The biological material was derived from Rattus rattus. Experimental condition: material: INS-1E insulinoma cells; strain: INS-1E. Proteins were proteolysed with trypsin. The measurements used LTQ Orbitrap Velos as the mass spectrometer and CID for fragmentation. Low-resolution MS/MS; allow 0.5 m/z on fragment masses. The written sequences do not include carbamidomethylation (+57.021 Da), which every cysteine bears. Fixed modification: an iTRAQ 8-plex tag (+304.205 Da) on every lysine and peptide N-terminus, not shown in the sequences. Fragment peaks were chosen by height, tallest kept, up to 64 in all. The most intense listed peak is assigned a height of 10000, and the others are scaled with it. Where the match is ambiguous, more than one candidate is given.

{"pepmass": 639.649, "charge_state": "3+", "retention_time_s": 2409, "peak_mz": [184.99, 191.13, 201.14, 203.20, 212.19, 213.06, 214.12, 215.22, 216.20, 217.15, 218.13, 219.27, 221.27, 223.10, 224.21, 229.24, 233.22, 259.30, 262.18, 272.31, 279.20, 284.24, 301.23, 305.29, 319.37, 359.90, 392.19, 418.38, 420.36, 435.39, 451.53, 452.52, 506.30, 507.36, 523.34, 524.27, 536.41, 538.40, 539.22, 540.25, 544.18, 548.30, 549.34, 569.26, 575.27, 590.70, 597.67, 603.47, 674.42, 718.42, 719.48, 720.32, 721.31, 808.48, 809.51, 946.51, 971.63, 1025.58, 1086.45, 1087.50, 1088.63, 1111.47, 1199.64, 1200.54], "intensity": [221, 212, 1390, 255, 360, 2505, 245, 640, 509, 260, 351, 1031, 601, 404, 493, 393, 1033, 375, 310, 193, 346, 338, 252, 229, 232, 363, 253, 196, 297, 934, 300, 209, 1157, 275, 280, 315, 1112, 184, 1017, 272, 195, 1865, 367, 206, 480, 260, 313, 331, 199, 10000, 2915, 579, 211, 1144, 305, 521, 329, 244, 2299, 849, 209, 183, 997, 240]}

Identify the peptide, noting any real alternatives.
DQPYYDIPDAPYR
Reliability: 99%
Could also be: -

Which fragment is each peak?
[(435.39, "y3+"), (218.13, "y3++"), (506.30, "y4+"), (718.42, "y6+"), (359.90, "y6++"), (946.51, "y8+"), (420.36, "b1+"), (548.30, "b2+"), (808.48, "b4+"), (971.63, "b5+"), (1086.45, "b6+"), (1199.64, "b7+"), (507.36, "y4+ isotope"), (549.34, "b2+ isotope"), (719.48, "y6+ isotope"), (809.51, "b4+ isotope"), (1087.50, "b6+ isotope"), (1200.54, "b7+ isotope")]

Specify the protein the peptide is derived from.
Phosphatidylinositol 4-kinase alpha (Pi4ka, O08662, Rattus norvegicus), residues 1022 to 1034; number of other genes with the same peptide: 1.

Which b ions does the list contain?
b1, b2, b4, b5, b6 and b7.

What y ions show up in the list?
y3, y4, y6 and y8.